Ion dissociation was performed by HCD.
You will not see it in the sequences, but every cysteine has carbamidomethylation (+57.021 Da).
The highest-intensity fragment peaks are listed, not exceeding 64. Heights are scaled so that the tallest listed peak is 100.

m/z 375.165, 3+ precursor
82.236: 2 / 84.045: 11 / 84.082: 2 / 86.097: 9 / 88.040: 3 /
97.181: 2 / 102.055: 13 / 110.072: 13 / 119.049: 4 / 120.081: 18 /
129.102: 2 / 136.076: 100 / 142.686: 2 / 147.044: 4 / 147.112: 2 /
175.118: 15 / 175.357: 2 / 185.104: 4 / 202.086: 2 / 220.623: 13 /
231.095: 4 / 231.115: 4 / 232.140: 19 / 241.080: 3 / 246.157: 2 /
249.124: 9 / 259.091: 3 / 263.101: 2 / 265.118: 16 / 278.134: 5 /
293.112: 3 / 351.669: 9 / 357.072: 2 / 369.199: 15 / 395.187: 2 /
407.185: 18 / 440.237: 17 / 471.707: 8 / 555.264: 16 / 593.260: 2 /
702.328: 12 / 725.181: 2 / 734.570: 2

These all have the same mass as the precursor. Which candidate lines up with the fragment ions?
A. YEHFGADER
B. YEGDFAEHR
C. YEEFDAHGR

The answer is C, YEEFDAHGR. Matched b and y ions stand at 2 for A, 2 for B and 11 for C.

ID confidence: 99%
Peak annotations:
136.076: imm(Y)
232.140: y2
120.081: imm(F)
407.185: y7-H2O^2
440.237: y4
265.118: a2
555.264: y5
369.199: y3
175.118: y1
220.623: y4^2
102.055: imm(E)
110.072: imm(H)
702.328: y6
84.045: imm(E-H2O)
351.669: y6^2
471.707: y8-H2O^2
278.134: y5^2
185.104: y3^2
293.112: b2
259.091: internal EE
88.040: imm(D)
241.080: internal EE-H2O
263.101: internal FD